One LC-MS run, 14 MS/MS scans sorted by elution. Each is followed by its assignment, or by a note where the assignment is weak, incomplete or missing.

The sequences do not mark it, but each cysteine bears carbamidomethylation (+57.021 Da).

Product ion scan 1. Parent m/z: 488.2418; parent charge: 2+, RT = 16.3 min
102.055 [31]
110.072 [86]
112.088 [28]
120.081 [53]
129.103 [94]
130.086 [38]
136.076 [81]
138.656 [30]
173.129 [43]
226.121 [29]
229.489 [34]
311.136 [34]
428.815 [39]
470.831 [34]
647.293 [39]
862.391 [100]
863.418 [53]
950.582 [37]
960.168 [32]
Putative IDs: no peptide assigned

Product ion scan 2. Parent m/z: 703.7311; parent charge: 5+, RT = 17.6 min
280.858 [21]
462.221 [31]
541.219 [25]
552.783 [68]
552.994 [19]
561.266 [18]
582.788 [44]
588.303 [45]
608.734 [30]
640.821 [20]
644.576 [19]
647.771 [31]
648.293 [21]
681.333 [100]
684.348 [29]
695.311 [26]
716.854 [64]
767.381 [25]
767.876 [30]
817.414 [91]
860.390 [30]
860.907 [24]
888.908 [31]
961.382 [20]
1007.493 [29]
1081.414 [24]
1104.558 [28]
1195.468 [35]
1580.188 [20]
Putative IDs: not identified

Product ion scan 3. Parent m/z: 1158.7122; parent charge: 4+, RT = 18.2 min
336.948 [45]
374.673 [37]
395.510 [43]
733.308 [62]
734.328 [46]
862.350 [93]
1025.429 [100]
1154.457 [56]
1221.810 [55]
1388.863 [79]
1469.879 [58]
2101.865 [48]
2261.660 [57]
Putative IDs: {"ILENDEEEATDDNEEKNEEEKNDDNEEEEEYENNDNEK": "tentative, 60%"}
Peaks accounted for: 733.308: y6+ | 862.350: y7+ | 1025.429: y8+ | 1154.457: y9+

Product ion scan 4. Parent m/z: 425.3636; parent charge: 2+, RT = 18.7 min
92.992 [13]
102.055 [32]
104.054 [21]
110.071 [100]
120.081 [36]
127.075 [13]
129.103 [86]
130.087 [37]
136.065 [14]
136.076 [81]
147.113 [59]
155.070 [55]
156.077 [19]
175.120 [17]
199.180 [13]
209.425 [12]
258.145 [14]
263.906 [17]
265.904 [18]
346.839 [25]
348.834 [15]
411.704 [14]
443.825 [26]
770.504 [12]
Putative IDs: no reliable match

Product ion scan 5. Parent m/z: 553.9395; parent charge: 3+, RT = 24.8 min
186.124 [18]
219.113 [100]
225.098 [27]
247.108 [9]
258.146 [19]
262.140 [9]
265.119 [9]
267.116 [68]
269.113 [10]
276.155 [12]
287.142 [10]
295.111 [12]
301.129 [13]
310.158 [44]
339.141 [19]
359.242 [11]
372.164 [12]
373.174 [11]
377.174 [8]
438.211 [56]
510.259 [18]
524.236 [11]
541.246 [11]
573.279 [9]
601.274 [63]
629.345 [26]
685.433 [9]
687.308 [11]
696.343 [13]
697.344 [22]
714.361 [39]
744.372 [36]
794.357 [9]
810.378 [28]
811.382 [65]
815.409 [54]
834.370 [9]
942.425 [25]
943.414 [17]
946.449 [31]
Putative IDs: {"GKDHYLGNNQEKEK": "leaning, 65%"}
Peaks accounted for: 276.155: y2+ | 946.449: y8+ | 186.124: b2+ | 438.211: b4+ | 601.274: b5+ | 714.361: b6+ | 258.146: y2-H2O+ | 696.343: b6-H2O+ | 697.344: b6-NH3+ | 573.279: a5+

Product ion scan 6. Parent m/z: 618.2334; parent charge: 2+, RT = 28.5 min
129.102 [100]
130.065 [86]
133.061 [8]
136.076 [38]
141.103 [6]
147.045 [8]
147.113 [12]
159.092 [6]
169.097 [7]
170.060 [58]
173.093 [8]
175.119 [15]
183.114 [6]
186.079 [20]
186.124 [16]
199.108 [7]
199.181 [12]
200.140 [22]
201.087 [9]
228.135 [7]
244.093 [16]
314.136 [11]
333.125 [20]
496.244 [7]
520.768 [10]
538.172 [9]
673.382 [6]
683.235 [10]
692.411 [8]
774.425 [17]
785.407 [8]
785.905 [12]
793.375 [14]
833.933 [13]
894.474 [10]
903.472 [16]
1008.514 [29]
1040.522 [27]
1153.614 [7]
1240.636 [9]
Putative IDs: unidentified
Part of the spectrum fits: GKPTDLSIHETAWGLAR (3+), giving 175.119: y1+ | 186.124: b2+ | 673.382: y6+ | 774.425: y7+ | 903.472: y8+ | 1040.522: y9+ | 1153.614: y10+ | 1240.636: y11+

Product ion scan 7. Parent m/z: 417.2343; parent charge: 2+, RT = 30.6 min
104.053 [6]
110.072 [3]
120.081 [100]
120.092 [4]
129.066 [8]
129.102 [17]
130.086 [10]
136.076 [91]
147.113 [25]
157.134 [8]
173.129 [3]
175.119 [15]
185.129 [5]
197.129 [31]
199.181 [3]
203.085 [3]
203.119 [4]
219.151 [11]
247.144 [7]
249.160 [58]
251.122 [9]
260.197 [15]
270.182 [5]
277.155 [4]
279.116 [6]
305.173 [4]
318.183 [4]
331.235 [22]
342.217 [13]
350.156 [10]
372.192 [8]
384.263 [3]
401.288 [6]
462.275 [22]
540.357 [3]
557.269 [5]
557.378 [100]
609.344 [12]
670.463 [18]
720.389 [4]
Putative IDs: no peptide assigned

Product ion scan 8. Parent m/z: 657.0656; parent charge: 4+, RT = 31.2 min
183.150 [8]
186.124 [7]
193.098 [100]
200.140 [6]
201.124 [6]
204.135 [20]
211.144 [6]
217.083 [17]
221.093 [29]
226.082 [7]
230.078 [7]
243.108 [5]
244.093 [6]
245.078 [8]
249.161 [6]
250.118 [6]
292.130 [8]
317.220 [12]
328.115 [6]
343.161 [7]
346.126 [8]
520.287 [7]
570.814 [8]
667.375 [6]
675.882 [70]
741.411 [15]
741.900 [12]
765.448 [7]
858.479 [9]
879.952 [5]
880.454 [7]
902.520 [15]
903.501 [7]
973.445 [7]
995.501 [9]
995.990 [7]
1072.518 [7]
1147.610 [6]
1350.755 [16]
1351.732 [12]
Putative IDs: unassigned

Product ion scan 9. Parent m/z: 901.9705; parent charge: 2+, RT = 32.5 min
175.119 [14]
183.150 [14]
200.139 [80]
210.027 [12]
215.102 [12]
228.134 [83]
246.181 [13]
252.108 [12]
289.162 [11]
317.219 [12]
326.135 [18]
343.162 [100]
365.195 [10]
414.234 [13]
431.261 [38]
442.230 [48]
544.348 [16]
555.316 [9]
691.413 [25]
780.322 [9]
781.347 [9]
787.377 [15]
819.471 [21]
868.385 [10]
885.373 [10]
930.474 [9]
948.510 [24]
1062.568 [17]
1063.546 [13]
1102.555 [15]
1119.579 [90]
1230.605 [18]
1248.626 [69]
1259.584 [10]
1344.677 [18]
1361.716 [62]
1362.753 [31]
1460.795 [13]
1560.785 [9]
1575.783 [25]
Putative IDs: not identified

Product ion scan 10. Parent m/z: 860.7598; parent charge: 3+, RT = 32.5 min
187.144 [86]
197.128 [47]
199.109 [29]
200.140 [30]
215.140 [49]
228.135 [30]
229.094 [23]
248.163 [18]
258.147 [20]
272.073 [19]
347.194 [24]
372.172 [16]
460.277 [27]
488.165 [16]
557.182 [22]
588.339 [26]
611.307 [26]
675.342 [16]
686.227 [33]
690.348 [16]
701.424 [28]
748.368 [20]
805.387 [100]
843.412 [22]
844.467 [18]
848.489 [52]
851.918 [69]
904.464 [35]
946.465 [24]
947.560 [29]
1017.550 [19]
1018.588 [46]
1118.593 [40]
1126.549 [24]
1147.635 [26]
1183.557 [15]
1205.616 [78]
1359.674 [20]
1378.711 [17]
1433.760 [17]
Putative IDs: unknown

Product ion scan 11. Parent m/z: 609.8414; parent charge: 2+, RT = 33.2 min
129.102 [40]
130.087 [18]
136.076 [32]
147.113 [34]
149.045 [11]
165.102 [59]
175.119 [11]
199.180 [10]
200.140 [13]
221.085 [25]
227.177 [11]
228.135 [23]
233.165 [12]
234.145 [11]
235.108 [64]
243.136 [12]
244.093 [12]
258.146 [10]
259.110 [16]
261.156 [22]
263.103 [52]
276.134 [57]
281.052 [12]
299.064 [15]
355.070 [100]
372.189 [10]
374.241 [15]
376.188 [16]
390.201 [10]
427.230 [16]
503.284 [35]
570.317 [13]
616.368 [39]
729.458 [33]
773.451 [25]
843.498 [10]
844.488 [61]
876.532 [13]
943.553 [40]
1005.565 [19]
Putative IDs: {"FQVDILEVQK": "confident, 99%"}
PTMs: none; Theoretical neutral mass: 1217.6656 Da; Backbone bonds with an ion: 7 of 9; Order not shown by the fragments: F1-Q2, V8-Q9
Peaks accounted for: 147.113: y1+ | 374.241: y3+ | 503.284: y4+ | 616.368: y5+ | 729.458: y6+ | 844.488: y7+ | 943.553: y8+ | 276.134: b2+ | 129.102: y1-H2O+ | 130.087: y1-NH3+ | 258.146: y2-NH3+ | 259.110: b2-NH3+

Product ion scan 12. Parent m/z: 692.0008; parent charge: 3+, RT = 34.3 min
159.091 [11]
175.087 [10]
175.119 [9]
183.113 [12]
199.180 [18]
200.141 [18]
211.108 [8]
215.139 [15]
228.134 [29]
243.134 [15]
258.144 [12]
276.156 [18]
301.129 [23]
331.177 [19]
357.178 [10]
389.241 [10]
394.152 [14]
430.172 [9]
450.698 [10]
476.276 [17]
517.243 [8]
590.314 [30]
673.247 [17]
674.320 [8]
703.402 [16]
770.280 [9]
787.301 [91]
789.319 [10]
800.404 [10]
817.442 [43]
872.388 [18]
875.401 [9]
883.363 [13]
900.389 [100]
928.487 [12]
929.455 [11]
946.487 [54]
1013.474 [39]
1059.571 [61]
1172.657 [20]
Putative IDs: none found
Part of the spectrum fits: YHENENILLENLNSLEK (3+), giving 276.156: y2+ | 301.129: b2+ | 389.241: y3+ | 430.172: b3+ | 590.314: y5+ | 703.402: y6+ | 787.301: b6+ | 817.442: y7+ | 900.389: b7+ | 946.487: y8+ | 1013.474: b8+ | 1059.571: y9+ | 1172.657: y10+

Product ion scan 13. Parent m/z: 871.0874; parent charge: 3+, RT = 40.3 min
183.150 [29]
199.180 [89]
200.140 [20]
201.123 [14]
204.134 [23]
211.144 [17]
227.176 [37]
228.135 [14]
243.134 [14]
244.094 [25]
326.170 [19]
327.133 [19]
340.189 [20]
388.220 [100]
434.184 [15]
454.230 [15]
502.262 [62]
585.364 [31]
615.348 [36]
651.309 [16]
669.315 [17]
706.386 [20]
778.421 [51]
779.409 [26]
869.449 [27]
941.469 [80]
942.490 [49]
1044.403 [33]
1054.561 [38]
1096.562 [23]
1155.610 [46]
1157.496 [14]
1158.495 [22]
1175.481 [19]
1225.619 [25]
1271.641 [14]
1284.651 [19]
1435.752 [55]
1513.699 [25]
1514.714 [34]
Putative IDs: not identified
Part of the spectrum fits: LLDNETLYYLNPSGK (2+), giving 204.134: y2+ | 227.176: b2+ | 388.220: y4+ | 502.262: y5+ | 615.348: y6+ | 941.469: y8+ | 1054.561: y9+ | 1155.610: y10+ | 1284.651: y11+

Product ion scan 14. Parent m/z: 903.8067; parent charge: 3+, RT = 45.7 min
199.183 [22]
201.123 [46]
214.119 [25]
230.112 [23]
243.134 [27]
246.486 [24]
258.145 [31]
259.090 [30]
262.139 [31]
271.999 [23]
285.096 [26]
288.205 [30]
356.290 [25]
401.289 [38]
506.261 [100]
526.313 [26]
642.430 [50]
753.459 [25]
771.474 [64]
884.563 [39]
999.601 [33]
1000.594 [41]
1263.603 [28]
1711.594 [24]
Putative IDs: no confident match

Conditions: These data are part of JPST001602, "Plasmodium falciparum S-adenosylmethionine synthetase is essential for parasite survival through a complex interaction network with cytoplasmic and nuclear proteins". Biotin labelling (50 µM); streptavidin bead enrichment; SP3 tryptic digestion; nanoLC on HSS-T3 C18 with a 40-min gradient; Orbitrap Exploris 480 positive-mode DDA Top10; label-free quantification in MaxQuant; three technical replicates. Sample conditions: organism: Plasmodium falciparum; strain: NF54; extract: streptavidin pull-down of biotinylated proteins; method: nanoLC-MS/MS Orbitrap Exploris 480 DDA positive mode. Protease: trypsin. Fragmentation by HCD.